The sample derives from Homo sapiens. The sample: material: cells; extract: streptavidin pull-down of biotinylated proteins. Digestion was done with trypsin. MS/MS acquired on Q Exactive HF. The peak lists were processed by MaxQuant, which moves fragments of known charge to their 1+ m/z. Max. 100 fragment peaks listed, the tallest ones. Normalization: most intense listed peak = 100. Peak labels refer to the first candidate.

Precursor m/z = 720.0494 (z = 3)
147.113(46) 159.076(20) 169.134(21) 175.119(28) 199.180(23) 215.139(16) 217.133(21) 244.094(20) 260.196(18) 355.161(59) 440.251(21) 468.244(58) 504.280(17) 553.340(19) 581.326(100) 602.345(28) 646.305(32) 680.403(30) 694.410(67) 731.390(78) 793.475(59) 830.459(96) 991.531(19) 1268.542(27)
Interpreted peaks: 147.113 y1 +K, 260.196 y2 +I, 602.345 y5 +NEV, 731.390 y6 +E, 830.459 y7 +V, 468.244 b4, 581.326 b5 +I, 694.410 b6 +I, 793.475 b7 +V, 440.251 a4, 244.094 int. EN, 355.161 int. PEQ
Best candidate: IPEQIIVVDSSM[Oxidation]VENEVIK
Confidence: almost certain, 99%
Modifications: oxidation on M12 | Molecular formula: C94H160N22O33S | Theoretical neutral mass: 2157.1239 Da | Share of listed intensity explained: 71% | Backbone bonds with an ion: 9 of 18 | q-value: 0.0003 | Precursor neutral mass: 2157.126 Da